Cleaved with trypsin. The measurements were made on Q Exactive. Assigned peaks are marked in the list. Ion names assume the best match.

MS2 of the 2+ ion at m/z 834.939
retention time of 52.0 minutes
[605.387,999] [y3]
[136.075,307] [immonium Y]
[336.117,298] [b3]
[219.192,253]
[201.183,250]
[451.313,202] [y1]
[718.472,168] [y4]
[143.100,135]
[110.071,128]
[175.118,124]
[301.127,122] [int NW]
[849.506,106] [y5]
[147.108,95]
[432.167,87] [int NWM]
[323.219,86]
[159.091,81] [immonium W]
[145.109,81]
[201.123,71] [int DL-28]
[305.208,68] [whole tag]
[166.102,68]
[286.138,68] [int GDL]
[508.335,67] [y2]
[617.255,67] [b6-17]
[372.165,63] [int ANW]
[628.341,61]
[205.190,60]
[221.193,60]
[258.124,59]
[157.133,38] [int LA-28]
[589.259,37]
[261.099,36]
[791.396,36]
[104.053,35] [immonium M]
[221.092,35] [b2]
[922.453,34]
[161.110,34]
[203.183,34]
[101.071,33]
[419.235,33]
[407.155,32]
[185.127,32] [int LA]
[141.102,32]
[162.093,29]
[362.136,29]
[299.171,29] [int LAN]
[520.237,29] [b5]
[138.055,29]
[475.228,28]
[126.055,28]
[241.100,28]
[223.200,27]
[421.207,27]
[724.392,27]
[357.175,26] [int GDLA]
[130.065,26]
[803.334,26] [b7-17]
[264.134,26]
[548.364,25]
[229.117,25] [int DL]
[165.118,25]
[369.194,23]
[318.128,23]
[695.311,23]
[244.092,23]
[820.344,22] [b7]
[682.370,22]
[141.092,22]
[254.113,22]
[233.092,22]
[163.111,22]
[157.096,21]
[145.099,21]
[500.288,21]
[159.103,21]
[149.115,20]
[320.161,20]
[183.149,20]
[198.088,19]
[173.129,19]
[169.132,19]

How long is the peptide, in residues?
Residues: 12.

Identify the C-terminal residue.
It is lysine (K).

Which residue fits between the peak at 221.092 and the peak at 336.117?
The gap equals 115.025 and corresponds to aspartate (D), which has a residue mass of 115.027.

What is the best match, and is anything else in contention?
- YGDLANWMIPGK[+304.2054] (0.99)

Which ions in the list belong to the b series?
b2, b3, b5 and b7.

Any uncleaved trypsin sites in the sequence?
It has none.

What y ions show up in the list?
y1, y2, y3, y4 and y5.

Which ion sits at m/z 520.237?
m/z: 520.237 | Ion: b5 | Description: the first 5 residues (YGDLA), charge 1+